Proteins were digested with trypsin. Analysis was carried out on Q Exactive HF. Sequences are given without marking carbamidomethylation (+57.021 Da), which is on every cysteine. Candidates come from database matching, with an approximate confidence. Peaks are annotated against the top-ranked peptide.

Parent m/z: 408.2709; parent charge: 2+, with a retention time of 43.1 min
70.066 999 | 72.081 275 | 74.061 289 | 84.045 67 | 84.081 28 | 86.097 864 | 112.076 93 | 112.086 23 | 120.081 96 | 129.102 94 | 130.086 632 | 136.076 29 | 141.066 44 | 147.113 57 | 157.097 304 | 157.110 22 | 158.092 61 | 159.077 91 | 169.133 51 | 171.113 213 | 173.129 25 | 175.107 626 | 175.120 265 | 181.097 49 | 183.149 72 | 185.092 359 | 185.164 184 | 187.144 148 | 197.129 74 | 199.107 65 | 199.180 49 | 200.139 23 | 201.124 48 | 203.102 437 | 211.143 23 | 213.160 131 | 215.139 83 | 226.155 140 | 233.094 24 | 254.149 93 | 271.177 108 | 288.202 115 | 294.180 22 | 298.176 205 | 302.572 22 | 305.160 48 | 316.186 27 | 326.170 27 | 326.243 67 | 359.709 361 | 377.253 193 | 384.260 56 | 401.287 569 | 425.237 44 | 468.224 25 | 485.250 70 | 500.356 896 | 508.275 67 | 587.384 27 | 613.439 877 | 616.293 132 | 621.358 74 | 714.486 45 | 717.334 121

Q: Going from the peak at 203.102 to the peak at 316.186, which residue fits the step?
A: Observed difference: 113.084. Matching residue: leucine or isoleucine (L/I). Residue mass: 113.084.

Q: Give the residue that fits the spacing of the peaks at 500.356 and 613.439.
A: Subtraction gives 113.083, which matches the residue mass of leucine or isoleucine (L/I) (113.084).

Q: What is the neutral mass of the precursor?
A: It comes to 814.527 Da, via (m/z − 1.00728) × 2.

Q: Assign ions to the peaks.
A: 175.120 = y1 | 288.202 = y2 | 401.287 = y3 | 500.356 = y4 | 613.439 = y5 | 714.486 = y6 | 203.102 = b2 | 316.186 = b3 | 158.092 = y1-NH3 | 271.177 = y2-NH3 | 384.260 = y3-NH3 | 185.092 = b2-H2O | 298.176 = b3-H2O | 74.061 = a1 | 175.107 = a2 | 185.164 = int(LV-CO) | 187.144 = int(TL-CO) | 197.129 = int(TL-H2O) | 213.160 = int(LV) | 215.139 = int(TL) | 326.243 = int(LVL) | 72.081 = imm. V | 86.097 = imm. L/I | 112.086 = imm. R-NH3

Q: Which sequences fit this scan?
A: TTLVLLR (prob. 99%)

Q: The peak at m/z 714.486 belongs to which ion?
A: m/z 714.486 is labelled y6, which refers to the last 6 residues (TLVLLR), charge 1+.

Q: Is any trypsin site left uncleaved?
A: Zero.

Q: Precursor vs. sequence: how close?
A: Theory gives m/z 408.2711; the error is then -0.5 ppm.

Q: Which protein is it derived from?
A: 2,3-bisphosphoglycerate-dependent phosphoglycerate mutase (gpmA, Q0RS35), residues 2 to 8.